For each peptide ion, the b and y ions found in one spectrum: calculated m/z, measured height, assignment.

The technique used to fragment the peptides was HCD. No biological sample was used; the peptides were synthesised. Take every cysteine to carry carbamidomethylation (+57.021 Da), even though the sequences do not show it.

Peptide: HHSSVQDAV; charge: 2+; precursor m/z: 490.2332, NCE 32
118.086|209 y1
189.123|207 y2
225.098|71 b4^2+
274.632|85 b5^2+
275.125|481 b2
304.150|32 y3
338.662|280 b6^2+
362.157|89 b3
396.175|1000 b7^2+
431.694|55 b8^2+
449.189|247 b4
548.258|457 b5
676.316|201 b6
791.343|487 b7
862.380|139 b8

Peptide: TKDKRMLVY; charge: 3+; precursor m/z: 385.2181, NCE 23
182.081|372 y1
230.150|24 b2
281.150|22 y2
345.177|25 b3
380.710|6 b6^2+
405.239|39 y6^2+
437.252|126 b7^2+
462.752|65 y7^2+
486.787|1000 b8^2+
526.800|47 y8^2+
873.497|12 b7

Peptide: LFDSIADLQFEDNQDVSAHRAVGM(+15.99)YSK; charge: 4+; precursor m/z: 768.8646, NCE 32
147.113|147 y1
199.108|39 y3^2+
234.145|155 y2
261.160|788 b2
376.187|499 b3
397.208|171 y3
441.228|29 y12^3+
463.219|446 b4
522.256|29 y14^3+
532.769|88 y9^2+
544.244|72 y4
568.287|116 y10^2+
576.303|254 b5
598.613|46 y16^3+
601.265|260 y5
611.803|345 y11^2+
647.340|110 b6
661.338|447 y12^2+
690.650|95 y18^3+
700.333|135 y6
718.851|488 y13^2+
762.367|542 b7
771.371|139 y7
782.880|227 y14^2+
839.902|447 y15^2+
875.451|486 b8
897.415|711 y16^2+
927.472|111 y8
961.937|654 y17^2+
1035.471|1000 y18^2+
1064.531|90 y9
1099.500|251 y19^2+
1135.568|63 y10
1156.042|115 y20^2+
1213.556|125 y21^2+
1222.600|126 y11
1249.074|136 y22^2+
1321.668|76 y12
1436.695|54 y13

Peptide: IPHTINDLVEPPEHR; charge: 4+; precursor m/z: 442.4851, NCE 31
175.119|96 y1
211.144|12 b2
269.640|116 y4^2+
312.178|193 y2
318.167|1000 y5^2+
338.692|9 b6^2+
348.203|33 b3
396.206|100 b7^2+
432.222|11 y7^2+
441.220|63 y3
449.251|85 b4
538.273|499 y4
546.278|27 y9^2+
562.335|34 b5
635.326|922 y5
676.378|29 b6
764.369|214 y6
791.405|399 b7
863.437|70 y7
904.489|89 b8

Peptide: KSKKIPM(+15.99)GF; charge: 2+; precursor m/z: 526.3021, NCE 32
166.086|193 y1
216.134|195 b2
370.143|121 y3
415.252|176 b7^2+
443.763|196 b8^2+
467.196|1000 y4
580.280|164 y5
585.408|535 b5
708.375|146 y6
923.502|365 y8

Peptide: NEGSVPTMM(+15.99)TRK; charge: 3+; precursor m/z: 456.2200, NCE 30
147.113|30 y1
244.093|83 b2
276.152|7 y4^2+
301.114|6 b3
303.214|6 y2
341.672|29 y5^2+
392.196|27 y6^2+
404.262|34 y3
440.723|1000 y7^2+
490.257|70 y8^2+
533.773|28 y9^2+
551.297|70 y4
562.284|76 y10^2+
626.805|14 y11^2+
682.337|93 y5
783.385|85 y6
880.438|300 y7
979.506|5 y8

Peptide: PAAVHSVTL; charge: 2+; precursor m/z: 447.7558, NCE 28
132.102|304 y1
169.097|305 b2
233.150|994 y2
238.634|226 b5^2+
240.134|119 b3
282.150|1000 b6^2+
331.685|494 b7^2+
339.203|104 b4
382.208|623 b8^2+
476.262|371 b5
556.309|130 y5
563.294|342 b6
655.377|33 y6
662.362|303 b7
726.414|213 y7
763.410|146 b8
797.452|324 y8

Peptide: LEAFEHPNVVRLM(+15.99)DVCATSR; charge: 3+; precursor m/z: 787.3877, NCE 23
175.119|43 y1
243.134|138 b2
314.171|102 b3
590.282|60 b5
693.335|47 y6
727.341|346 b6
817.411|1000 y14^2+
834.414|59 b14^2+
885.941|448 y15^2+
950.462|193 y16^2+
999.482|44 b17^2+
1023.996|127 y17^2+
1059.515|104 y18^2+